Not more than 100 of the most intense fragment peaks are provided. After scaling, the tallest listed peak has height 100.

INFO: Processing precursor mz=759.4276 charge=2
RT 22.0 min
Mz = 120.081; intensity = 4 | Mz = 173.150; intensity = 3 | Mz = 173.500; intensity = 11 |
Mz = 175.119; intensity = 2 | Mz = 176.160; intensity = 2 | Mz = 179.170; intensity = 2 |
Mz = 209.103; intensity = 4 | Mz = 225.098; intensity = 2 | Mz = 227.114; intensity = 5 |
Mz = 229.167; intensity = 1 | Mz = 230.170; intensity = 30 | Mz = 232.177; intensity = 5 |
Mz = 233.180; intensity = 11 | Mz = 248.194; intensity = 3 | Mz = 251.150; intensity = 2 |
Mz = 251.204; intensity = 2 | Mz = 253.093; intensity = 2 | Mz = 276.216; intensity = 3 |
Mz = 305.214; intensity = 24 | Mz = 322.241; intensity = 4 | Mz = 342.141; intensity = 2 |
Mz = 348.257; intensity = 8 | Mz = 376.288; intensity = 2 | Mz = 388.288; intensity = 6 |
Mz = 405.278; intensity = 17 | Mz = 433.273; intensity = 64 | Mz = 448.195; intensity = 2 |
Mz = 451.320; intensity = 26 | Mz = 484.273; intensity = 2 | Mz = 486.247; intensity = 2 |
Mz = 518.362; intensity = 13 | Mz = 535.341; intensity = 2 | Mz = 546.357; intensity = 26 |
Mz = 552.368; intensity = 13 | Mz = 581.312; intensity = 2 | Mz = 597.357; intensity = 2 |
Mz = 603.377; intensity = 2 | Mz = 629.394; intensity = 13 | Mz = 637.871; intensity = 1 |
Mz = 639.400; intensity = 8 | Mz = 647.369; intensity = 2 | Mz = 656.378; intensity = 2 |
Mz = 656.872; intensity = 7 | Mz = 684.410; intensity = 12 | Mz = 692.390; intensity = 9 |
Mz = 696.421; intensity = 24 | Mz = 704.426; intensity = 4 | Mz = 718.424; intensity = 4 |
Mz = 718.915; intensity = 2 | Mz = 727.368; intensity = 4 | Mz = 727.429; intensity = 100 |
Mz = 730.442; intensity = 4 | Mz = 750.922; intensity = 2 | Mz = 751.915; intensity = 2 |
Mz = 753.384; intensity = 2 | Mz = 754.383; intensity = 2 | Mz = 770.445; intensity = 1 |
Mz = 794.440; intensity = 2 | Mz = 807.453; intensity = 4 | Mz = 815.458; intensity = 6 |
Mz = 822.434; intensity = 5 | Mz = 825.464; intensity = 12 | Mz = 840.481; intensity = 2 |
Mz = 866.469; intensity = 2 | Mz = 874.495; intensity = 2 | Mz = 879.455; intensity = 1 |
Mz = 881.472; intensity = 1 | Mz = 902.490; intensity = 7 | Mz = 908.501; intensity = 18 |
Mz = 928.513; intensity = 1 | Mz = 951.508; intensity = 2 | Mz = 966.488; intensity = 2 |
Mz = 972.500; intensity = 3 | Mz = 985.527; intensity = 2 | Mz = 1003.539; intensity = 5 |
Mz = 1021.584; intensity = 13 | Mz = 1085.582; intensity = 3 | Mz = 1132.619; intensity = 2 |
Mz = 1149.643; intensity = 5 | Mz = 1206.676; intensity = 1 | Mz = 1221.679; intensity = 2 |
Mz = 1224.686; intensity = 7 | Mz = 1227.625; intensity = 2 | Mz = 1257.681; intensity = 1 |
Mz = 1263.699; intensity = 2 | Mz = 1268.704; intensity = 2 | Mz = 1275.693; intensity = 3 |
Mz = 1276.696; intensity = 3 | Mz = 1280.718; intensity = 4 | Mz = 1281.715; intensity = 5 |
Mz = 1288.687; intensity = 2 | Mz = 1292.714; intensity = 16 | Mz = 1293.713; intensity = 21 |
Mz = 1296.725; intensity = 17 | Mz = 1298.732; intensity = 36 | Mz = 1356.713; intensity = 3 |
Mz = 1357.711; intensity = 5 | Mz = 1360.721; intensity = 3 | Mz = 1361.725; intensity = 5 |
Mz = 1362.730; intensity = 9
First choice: [TMTpro]-QLM[Oxidation]EGSTK[TMTpro] (confident, 99%)
Formula: C52[13C]14H114N12[15N]4O21S
Theoretical neutral mass: 1516.8416 Da
Share of listed intensity explained: 54%
Backbone bonds with an ion: 7 of 7
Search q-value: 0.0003
Neutral mass: 1516.841 Da
Order not fixed by the main ion series: none
Labelled peaks:
intact tag 305.214
a1 405.278
b1 433.273
y1 451.320
a2 518.362
y2-NH3 535.341
b2 546.357
y2 552.368
b3-CH4SO 629.394
y3 639.400
y4 696.421
parent-CH4SO 2+ 727.429
a4 794.440
y5-H2O 807.453
b5-CH4SO 815.458
b4 822.434
y5 825.464
b5 879.455
b6-CH4SO 902.490
y6-CH4SO 908.501
b6 966.488
y6 972.500
b7-CH4SO 1003.539
y7-CH4SO 1021.584
y7 1085.582

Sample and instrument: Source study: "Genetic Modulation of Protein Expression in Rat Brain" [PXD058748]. In terms of species, the sample is from Rattus norvegicus. Sample conditions: material: whole brain. Digestion of the proteins employed trypsin. MS/MS on Orbitrap Fusion, fragmentation by HCD.